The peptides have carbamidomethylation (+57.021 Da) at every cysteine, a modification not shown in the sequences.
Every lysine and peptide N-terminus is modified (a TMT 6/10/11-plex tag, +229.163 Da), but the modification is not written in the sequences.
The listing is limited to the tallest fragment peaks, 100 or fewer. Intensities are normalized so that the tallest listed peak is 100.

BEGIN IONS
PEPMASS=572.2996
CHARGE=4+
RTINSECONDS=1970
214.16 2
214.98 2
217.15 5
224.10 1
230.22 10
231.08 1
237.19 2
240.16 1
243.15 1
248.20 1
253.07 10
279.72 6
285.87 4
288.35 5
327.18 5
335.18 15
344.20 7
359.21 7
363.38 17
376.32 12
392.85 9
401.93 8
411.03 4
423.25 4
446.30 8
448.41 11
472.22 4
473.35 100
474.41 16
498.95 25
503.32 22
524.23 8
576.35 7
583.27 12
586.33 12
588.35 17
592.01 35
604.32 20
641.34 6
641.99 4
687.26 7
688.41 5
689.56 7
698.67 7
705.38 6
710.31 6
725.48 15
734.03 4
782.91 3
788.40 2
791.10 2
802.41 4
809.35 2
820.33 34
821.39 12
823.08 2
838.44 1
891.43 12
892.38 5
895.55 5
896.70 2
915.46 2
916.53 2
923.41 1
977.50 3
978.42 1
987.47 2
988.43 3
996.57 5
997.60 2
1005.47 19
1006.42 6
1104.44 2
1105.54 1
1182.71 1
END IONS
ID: ESGTTDANVWTGLHDPK [firm]
Modified residues: only the fixed ones; Monoisotopic mass: 2285.1694 Da; Precursor error: -0.0 ppm; Matched intensity: 70%; Bond coverage: 15 of 16; Protein match: Lithostathine-1 (Reg1, P43137); Position in protein: 89-105; Taxon: Mus musculus; Observed mass: 2285.169 Da; Order taken from the database: G12-L13
Identified fragments: y2 at 473.35, y8++ at 592.01, b6 at 820.33, y7++ at 498.95, b3 at 503.32, b4 at 604.32, b8 at 1005.47, y3 at 588.35, y4++ at 363.38, y2 isotope at 474.41, y4 at 725.48, b4-H2O at 586.33, b7 at 891.43, y1 at 376.32, b6 isotope at 821.39, y6++ at 448.41, b2 at 446.30, b1 at 359.21, a4 at 576.35, b5 at 705.38, b8 isotope at 1006.42, y9++ at 641.34, y7 at 996.57, y6 at 895.55, b6-H2O at 802.41, y11++ at 734.03, b8-NH3 at 988.43, b8-H2O at 987.47, y7 isotope at 997.60, b9 at 1104.44, y6 isotope at 896.70, y8 at 1182.71, b9 isotope at 1105.54

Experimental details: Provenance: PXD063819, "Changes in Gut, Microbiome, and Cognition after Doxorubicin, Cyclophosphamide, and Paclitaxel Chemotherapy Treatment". The specimen is from Mus musculus. Mice were treated with chemotherapy (doxorubicin, cyclophosphamide and paclitaxel) to relate intestinal inflammation, gut microbiome changes and cognitive changes. Proteins were quantified in one TMT multiplex combining treated and control samples, split into basic-pH super-fractions. Digested with trypsin. Run on Orbitrap Eclipse. Fragment tolerance: 0.5 m/z.